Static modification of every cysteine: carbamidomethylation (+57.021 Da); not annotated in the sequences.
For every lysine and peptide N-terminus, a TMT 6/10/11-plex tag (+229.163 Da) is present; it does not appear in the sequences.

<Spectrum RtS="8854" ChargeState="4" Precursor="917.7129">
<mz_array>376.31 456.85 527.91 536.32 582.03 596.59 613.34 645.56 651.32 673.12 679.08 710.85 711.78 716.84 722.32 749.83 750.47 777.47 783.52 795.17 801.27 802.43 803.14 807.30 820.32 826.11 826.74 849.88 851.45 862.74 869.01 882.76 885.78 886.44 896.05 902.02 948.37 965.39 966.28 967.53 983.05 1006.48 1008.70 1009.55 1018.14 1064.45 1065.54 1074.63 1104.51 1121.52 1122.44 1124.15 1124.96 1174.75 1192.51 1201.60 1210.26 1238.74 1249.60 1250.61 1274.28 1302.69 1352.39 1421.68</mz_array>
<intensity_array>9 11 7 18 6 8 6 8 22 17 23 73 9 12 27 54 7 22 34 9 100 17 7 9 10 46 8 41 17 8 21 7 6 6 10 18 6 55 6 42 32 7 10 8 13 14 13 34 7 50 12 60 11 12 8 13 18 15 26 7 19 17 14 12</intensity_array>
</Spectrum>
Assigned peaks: 1124.15 [b19 2+] | 965.39 [y6] | 1121.52 [y8] | 967.53 [b16 2+] | 1074.63 [b18 2+] | 722.32 [y4] | 1249.60 [y10] | 651.32 [y3] | 1274.28 [b23 2+] | 1210.26 [b21 2+] | 536.32 [y2] | 1302.69 [b24 2+ or y11-H2O] | 851.45 [y5] | 1238.74 [b22 2+] | 1064.45 [y7] | 1352.39 [b25 2+] | 1201.60 [b21-NH3 2+ or b21-H2O 2+] | 1018.14 [b17 2+] | 1122.44 [y8 isotope] | 1174.75 [b20 2+] | 1421.68 [y12] | 456.85 [b6 2+] | 376.31 [y1] | 1192.51 [y9] | 527.91 [b8 2+] | 1104.51 [y8-NH3] | 613.34 [b10 2+] | 966.28 [y6 isotope] | 948.37 [y6-NH3]
Leading candidate: TPLHYAAANGSYQCAVTLVTAGAGVNEADCK
Est. probability: 0.99
Elemental formula: C152[13C]8H253N41[15N]2O51S2; Error: +1.3 ppm; Explained intensity: 45%; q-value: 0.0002; Organism: Homo sapiens; Precursor neutral mass: 3666.822 Da

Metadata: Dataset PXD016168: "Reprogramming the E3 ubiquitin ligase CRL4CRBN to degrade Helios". This sample is of Homo sapiens origin. Peptides were generated by digestion with trypsin. Mass spectrometer: Orbitrap Fusion Lumos. Fragmentation method: CID. Fragments were measured at unit resolution, so match them within 0.5 m/z.